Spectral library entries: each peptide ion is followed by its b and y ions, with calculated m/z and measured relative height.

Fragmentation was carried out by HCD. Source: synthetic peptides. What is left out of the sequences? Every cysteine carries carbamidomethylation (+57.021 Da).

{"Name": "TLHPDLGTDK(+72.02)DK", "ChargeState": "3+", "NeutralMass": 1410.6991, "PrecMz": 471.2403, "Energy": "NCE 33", "peaks": [[147.113, 17.2, "y1"], [215.139, 6.6, "b2"], [231.632, 1.5, "y3 2+"], [262.140, 46.2, "y2"], [282.642, 19.6, "b5 2+"], [289.145, 2.3, "y4 2+"], [339.184, 2.3, "b6 2+"], [339.669, 7.8, "y5 2+"], [352.198, 95.6, "b3"], [367.695, 1.6, "b7 2+"], [368.180, 0.7, "y6 2+"], [449.251, 1.3, "b4"], [462.256, 76.2, "y3"], [530.761, 2.2, "y9 2+"], [564.278, 76.9, "b5"], [577.283, 100.0, "y4"], [599.291, 1.8, "y10 2+"], [677.362, 12.6, "b6"], [678.330, 40.7, "y5"], [734.383, 22.0, "b7"], [735.352, 48.9, "y6"], [835.431, 0.9, "b8"], [848.436, 6.9, "y7"], [950.458, 1.9, "b9"], [963.463, 4.5, "y8"], [1060.516, 10.5, "y9"]]}

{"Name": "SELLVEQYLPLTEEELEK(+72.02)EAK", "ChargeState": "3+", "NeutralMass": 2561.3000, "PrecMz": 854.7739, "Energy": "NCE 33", "peaks": [[147.113, 61.7, "y1"], [217.082, 71.1, "b2"], [218.150, 19.6, "y2"], [330.166, 100.0, "b3"], [443.250, 57.1, "b4"], [547.309, 40.3, "y4"], [676.351, 36.1, "y5"], [789.435, 39.8, "y6"], [918.478, 26.4, "y7"], [962.483, 18.8, "b8"], [1176.563, 26.2, "y9"], [1277.611, 43.8, "y10"], [1390.695, 16.1, "y11"], [1487.748, 59.1, "y12"]]}

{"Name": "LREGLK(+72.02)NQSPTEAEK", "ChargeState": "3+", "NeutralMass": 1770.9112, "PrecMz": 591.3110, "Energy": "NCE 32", "peaks": [[147.113, 62.8, "y1"], [270.192, 15.9, "b2"], [276.155, 17.1, "y2"], [337.671, 31.6, "y6 2+"], [347.193, 30.5, "y3"], [385.232, 50.3, "b6 2+"], [399.235, 1.1, "b3"], [442.253, 8.7, "b7 2+"], [445.217, 3.4, "y8 2+"], [456.257, 7.5, "b4"], [476.235, 23.1, "y4"], [502.238, 3.3, "y9 2+"], [506.283, 28.5, "b8 2+"], [549.799, 8.9, "b9 2+"], [569.341, 62.2, "b5"], [577.283, 18.1, "y5"], [674.336, 100.0, "y6"], [761.368, 60.6, "y7"], [769.457, 32.5, "b6"], [813.410, 15.6, "b14 2+"], [883.500, 8.0, "b7"], [889.426, 5.0, "y8"], [1003.469, 13.3, "y9"], [1011.558, 2.9, "b8"], [1098.590, 7.2, "b9"]]}